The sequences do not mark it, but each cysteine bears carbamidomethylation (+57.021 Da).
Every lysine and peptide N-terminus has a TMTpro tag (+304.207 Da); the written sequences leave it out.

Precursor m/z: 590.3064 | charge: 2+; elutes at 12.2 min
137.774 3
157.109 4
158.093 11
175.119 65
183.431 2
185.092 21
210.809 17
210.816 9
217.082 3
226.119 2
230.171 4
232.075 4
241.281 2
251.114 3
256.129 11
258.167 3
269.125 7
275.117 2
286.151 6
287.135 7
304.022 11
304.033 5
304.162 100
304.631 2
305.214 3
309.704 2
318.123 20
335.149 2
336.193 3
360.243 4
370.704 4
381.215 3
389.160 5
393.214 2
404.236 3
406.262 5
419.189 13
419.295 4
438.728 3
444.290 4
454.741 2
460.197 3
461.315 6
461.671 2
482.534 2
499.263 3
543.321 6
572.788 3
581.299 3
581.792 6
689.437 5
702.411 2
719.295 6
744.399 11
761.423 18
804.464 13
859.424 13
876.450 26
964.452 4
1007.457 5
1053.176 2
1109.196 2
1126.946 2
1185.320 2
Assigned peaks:
| m/z | ion |
|---|---|
| 157.109 | y1-H2O+ |
| 158.093 | y1-NH3+ |
| 175.119 | y1+ |
| 286.151 | y2-H2O+ |
| 287.135 | y2-NH3+ |
| 304.162 | y2+ |
| 305.214 | intact tag |
| 381.215 | b5++ |
| 419.189 | y3+ |
| 438.728 | b6++ |
| 461.315 | b1+ |
| 581.299 | precursor-H2O++ |
| 581.792 | precursor-NH3++ |
| 719.295 | y7+ |
| 744.399 | b5-NH3+ |
| 761.423 | b5+ |
| 859.424 | b6-NH3+ |
| 876.450 | b6+ |
What it could be:
#1 RGGADDER | 90%
Modified residues: only the fixed ones
Elemental formula: C40[13C]7H79N15[15N]2O18
Calculated mass: 1178.5965 Da
Backbone bonds with an ion: 4 of 7
Precursor neutral mass: 1178.598 Da
Order not fixed by the main ion series: G2-D5

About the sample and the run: Source organism: Rattus norvegicus. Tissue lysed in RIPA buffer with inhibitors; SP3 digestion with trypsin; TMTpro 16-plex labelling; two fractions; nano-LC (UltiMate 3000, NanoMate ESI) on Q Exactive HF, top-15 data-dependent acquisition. Proteolysis was carried out with trypsin. Precursors were fragmented using HCD; instrument: Q Exactive HF.